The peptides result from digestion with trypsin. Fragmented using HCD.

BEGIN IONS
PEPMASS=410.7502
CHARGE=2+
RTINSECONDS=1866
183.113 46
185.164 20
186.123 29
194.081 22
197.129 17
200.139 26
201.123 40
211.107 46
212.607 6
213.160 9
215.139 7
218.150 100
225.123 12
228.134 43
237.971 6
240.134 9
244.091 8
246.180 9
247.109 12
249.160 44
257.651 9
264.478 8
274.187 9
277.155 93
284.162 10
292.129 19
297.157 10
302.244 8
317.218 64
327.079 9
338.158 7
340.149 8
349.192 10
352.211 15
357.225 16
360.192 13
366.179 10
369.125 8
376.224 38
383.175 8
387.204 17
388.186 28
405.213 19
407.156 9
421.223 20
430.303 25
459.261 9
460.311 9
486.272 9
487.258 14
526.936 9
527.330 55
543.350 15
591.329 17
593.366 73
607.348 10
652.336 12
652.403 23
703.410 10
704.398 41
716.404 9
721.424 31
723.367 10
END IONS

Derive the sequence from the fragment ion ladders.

The precursor ion at m/z 410.7502 carries charge 2+, so its neutral mass is 819.486 Da.

The y ladder begins at 19.018 (water plus a proton) and is read from the C-terminus:
y2 218.150: +199.132 = a gap consistent with A + K
y3 317.218: +99.068 = V
y4 430.303: +113.085 = L/I
y5 593.366: +163.063 = Y
y6 721.424: +128.058 = Q
What is left from the last y ion to MH+: 99.07 = V

Sequence with mass gaps: VQYLV[199.132 Da]. Each L may be isoleucine.

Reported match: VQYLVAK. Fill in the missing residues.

Gap 199.132 -> AK (199.132)
Calculated mass 819.485 Da; observed 819.486 Da.

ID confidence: confident, 99%
Interpreted peaks: a(2) = 200.14, y(2)-NH3 = 201.12, b(2)-NH3 = 211.11, y(2) = 218.15, b(2) = 228.13, y(3) = 317.22, internal YLV = 376.22, internal QYL = 405.21, y(4) = 430.30, b(4)-H2O = 486.27, b(4)-NH3 = 487.26, y(5) = 593.37, y(6)-NH3 = 704.40, y(6) = 721.42